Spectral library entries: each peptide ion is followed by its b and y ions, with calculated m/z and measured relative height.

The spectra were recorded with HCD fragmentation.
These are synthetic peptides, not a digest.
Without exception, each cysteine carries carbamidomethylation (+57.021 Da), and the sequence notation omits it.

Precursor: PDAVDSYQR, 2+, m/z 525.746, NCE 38
• [175.119,82%] (y1)
• [213.087,85%] (b2)
• [284.124,64%] (b3)
• [553.273,79%] (y4)
• [668.300,63%] (y5)
• [767.368,37%] (y6)
• [838.405,70%] (y7)
• [953.432,100%] (y8)

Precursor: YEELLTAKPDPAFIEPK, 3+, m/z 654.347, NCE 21
• [147.113,4%] (y1)
• [187.108,3%] (y3++)
• [244.166,15%] (y2)
• [293.113,57%] (b2)
• [401.229,5%] (y7++)
• [422.156,29%] (b3)
• [507.269,13%] (y9++)
• [535.240,17%] (b4)
• [571.316,7%] (y10++)
• [580.795,7%] (b10++)
• [606.835,15%] (y11++)
• [629.322,4%] (b11++)
• [633.361,6%] (y5)
• [648.324,50%] (b5)
• [657.359,65%] (y12++)
• [713.901,56%] (y13++)
• [770.443,29%] (y14++)
• [801.451,12%] (y7)
• [834.964,100%] (y15++)
• [899.485,16%] (y16++)
• [1013.530,11%] (y9)

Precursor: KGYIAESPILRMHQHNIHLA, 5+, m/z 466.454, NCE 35
• [186.124,9%] (b2)
• [203.139,36%] (y2)
• [267.158,1%] (b5++)
• [331.679,1%] (b6++)
• [340.198,23%] (y3)
• [349.187,59%] (b3)
• [352.696,5%] (y6++)
• [375.195,1%] (b7++)
• [416.725,2%] (y7++)
• [453.282,3%] (y4)
• [457.247,4%] (y11+++)
• [462.271,100%] (b4)
• [480.263,6%] (b9++)
• [485.254,3%] (y8++)
• [494.942,6%] (y12+++)
• [527.293,56%] (y13+++)
• [533.308,41%] (b5)
• [536.805,2%] (b10++)
• [542.292,2%] (b14+++)
• [556.303,29%] (y14+++)
• [567.325,5%] (y5)
• [587.979,2%] (b15+++)
• [599.318,6%] (y15+++)
• [622.997,2%] (y16+++)
• [628.825,3%] (y10++)
• [662.351,16%] (b6)
• [685.367,12%] (y11++)
• [704.384,9%] (y6)
• [741.909,10%] (y12++)
• [790.436,17%] (y13++)
• [833.952,8%] (y14++)

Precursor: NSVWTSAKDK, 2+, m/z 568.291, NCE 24
• [147.113,5%] (y1)
• [202.082,27%] (b2)
• [262.140,5%] (y2)
• [301.151,41%] (b3)
• [390.235,2%] (y3)
• [418.219,5%] (y7++)
• [461.272,3%] (y4)
• [467.753,23%] (y8++)
• [487.230,8%] (b4)
• [511.269,17%] (y9++)
• [548.304,12%] (y5)
• [588.278,2%] (b5)
• [649.352,35%] (y6)
• [675.310,1%] (b6)
• [746.347,1%] (b7)
• [835.431,100%] (y7)
• [874.442,1%] (b8)
• [934.499,24%] (y8)
• [989.469,4%] (b9)
• [1021.531,2%] (y9)